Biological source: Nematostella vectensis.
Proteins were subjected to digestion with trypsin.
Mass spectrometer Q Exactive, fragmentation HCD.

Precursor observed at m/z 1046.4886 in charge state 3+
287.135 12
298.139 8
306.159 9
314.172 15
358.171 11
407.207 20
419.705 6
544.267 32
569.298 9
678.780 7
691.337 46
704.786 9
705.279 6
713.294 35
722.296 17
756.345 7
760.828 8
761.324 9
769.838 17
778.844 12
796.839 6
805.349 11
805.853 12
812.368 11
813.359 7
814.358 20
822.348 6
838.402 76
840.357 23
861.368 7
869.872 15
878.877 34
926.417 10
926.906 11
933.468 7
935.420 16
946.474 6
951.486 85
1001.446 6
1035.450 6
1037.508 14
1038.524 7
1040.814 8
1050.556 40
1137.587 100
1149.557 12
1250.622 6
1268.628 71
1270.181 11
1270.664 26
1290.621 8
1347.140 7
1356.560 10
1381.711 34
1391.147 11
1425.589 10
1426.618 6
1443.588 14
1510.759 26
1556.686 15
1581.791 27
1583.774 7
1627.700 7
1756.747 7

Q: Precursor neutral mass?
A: It comes to 3136.444 Da, via (m/z − 1.00728) × 3.

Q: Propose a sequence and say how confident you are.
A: ATNASNSGHPTSC[+57.0215]ASIAELMSVLFFHTMR (99%)

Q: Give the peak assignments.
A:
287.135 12 b3
298.139 8 ?
306.159 9 y2
314.172 15 int. IAE
358.171 11 b4
407.207 20 y3
419.705 6 y6(2+)
544.267 32 y4
569.298 9 y9(2+)
678.780 7 b14(2+)
691.337 46 y5
704.786 9 ?
705.279 6 ?
713.294 35 b15-H2O(2+)
722.296 17 b15(2+)
756.345 7 ?
760.828 8 ?
761.324 9 ?
769.838 17 b16-H2O(2+)
778.844 12 b16(2+)
796.839 6 ?
805.349 11 b17-H2O(2+)
805.853 12 b17-NH3(2+)
812.368 11 a9
813.359 7 ?
814.358 20 b17(2+)
822.348 6 b9-H2O
838.402 76 y6
840.357 23 b9
861.368 7 ?
869.872 15 b18-H2O(2+)
878.877 34 b18(2+)
926.417 10 b19-H2O(2+)
926.906 11 b19-NH3(2+)
933.468 7 y7-H2O
935.420 16 b19(2+)
946.474 6 ?
951.486 85 y7
1001.446 6 ?
1035.450 6 b21-H2O(2+)
1037.508 14 ?
1038.524 7 ?
1040.814 8 prec-NH3(3+)
1050.556 40 y8
1137.587 100 y9
1149.557 12 y20(2+)
1250.622 6 y10-H2O
1268.628 71 y10
1270.181 11 ?
1270.664 26 ?
1290.621 8 ?
1347.140 7 y24(2+)
1356.560 10 b14
1381.711 34 y11
1391.147 11 ?
1425.589 10 b15-H2O
1426.618 6 ?
1443.588 14 b15
1510.759 26 y12
1556.686 15 b16
1581.791 27 y13
1583.774 7 ?
1627.700 7 b17
1756.747 7 b18

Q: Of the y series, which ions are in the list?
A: y2, y3, y4, y5, y6, y7, y8, y9, y10, y11, y12, y13, y20 and y24.